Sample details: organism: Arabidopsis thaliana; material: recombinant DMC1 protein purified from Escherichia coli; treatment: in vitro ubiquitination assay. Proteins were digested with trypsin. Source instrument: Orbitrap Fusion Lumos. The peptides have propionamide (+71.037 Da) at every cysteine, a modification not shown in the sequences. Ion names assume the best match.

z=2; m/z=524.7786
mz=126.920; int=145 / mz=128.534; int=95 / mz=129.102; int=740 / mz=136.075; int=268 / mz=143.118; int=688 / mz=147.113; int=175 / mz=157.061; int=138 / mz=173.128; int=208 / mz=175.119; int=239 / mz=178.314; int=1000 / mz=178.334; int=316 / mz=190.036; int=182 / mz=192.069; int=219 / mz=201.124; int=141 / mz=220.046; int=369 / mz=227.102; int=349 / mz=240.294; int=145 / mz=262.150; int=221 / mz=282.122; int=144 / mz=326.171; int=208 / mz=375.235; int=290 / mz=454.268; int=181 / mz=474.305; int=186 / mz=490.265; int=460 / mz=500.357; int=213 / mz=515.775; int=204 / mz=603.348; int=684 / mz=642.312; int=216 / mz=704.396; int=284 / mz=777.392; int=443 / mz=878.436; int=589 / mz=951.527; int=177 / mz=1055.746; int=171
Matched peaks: 175.119 y1 | 262.150 y2 | 375.235 y3 | 490.265 y4 | 603.348 y5 | 777.392 y6 | 878.436 y7 | 143.118 a2 | 515.775 precursor-H2O 2+
Top hit: GITCIDLSR
Conf.: 99%
Molecular formula: C43H77N13O15S
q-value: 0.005
Neutral mass: 1047.543 Da
Stretches of unproven order: G1-I2